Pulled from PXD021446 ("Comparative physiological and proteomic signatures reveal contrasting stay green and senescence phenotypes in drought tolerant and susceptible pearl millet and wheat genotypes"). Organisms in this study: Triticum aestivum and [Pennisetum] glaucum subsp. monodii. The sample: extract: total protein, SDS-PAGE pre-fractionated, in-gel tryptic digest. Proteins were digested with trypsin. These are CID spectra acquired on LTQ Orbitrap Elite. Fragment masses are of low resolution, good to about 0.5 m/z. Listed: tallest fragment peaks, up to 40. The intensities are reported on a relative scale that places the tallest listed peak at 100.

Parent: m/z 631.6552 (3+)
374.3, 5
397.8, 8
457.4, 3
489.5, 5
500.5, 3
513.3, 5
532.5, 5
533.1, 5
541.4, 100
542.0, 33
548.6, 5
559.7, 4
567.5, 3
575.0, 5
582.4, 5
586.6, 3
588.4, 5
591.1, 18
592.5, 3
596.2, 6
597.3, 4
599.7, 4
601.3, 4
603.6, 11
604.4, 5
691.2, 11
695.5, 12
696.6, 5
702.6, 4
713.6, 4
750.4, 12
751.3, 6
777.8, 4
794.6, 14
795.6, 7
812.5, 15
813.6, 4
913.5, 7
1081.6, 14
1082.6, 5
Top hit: INDAVVTVPAYFNDAQR
Conf.: 0.99
Modified residues: none | Elemental formula: C84H129N23O27 | Monoisotopic mass: 1891.9428 Da | Matched intensity: 70% | Cleavages seen: 7 of 16 | Residues the ladder does not order: I1-V5, V6-T7, P9-A10, N13-D14, A15-R17
Explained peaks: [(374.3, "y3"), (603.6, "y5"), (750.4, "y6"), (913.5, "y7"), (1081.6, "y9"), (541.4, "y9²⁺"), (591.1, "y10²⁺"), (691.2, "y12²⁺"), (513.3, "b5"), (713.6, "b7"), (812.5, "b8"), (695.5, "b7-H2O"), (794.6, "b8-H2O"), (397.8, "b8-H2O²⁺"), (604.4, "y5 M+1"), (696.6, "b7-H2O M+1"), (751.3, "y6 M+1"), (795.6, "b8-H2O M+1"), (813.6, "b8 M+1"), (1082.6, "y9 M+1")]